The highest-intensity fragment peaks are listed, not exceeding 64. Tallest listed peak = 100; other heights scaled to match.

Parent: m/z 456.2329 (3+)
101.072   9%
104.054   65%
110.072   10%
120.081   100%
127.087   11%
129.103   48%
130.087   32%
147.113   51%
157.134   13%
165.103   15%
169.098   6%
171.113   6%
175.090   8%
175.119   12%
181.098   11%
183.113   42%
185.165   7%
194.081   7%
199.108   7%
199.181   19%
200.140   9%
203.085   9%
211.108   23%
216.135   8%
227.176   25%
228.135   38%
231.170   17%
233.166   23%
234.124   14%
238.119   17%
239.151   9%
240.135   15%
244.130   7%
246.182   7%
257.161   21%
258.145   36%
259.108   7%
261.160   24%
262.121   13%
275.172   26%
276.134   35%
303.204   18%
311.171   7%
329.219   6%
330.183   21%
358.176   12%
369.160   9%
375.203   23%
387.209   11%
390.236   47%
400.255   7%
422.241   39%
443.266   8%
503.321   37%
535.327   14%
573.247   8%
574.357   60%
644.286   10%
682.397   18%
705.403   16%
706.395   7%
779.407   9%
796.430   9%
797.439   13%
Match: MGPTFGAMALSGVK, high, 99%
Formula: C60H99N15O17S2 | Monoisotopic mass: 1365.6785 Da | Mass error: -1.2 ppm | Backbone bonds with an ion: 7 of 13 | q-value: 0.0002 | Protein's organism: Neurospora crassa | Residues whose order the peaks leave open: M1-A7
Fragment assignments:
147.113: y1
246.182: y2
303.204: y3
390.236: y4
503.321: y5
574.357: y6
705.403: y7
129.103: y1-H2O
130.087: y1-NH3
369.160: b4-H2O
573.247: b6-H2O
644.286: b7-H2O
240.135: internal LSG-H2O
244.130: internal SGV
258.145: internal LSG
276.134: internal FGA
387.209: internal AMAL
104.054: M immonium
120.081: F immonium

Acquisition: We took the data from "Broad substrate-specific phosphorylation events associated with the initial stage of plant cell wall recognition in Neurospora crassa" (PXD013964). The sample was sourced from Neurospora crassa. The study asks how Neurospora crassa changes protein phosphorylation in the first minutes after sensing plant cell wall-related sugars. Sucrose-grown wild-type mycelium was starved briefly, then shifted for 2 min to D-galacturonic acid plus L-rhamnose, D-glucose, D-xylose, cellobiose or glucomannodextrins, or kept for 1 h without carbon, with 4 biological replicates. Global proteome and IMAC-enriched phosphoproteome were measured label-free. Sample conditions: strain: FGSC 2489; genotype: wild type; medium: Vogel's salts, pre-grown on 2% sucrose; treatment: cellobiose; dose: 0.5%; time: 2 minute. Cleavage enzyme: trypsin. Mass spectrometer: Q Exactive.